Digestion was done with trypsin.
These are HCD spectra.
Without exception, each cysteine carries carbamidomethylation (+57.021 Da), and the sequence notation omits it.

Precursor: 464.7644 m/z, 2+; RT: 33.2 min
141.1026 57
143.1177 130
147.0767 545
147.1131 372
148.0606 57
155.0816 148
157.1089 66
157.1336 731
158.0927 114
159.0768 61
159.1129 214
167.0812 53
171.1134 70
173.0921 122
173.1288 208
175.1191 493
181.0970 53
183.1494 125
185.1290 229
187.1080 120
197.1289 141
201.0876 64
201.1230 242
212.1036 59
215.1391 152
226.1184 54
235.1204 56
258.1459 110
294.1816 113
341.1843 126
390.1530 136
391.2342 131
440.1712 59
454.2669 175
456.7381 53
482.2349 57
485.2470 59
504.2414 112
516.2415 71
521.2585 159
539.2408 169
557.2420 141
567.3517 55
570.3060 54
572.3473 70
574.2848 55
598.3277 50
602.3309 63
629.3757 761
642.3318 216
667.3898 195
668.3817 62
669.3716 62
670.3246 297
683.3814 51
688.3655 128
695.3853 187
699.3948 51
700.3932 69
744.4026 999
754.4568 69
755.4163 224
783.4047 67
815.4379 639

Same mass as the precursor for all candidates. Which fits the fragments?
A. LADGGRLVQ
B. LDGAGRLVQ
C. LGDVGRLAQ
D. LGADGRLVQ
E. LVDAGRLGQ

Option A: LADGGRLVQ.

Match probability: 99%
Peak assignments: 147.08 = y1; 157.13 = a2; 185.13 = b2; 570.31 = b6; 572.35 = y5; 629.38 = y6; 683.38 = b7; 744.40 = y7; 815.44 = y8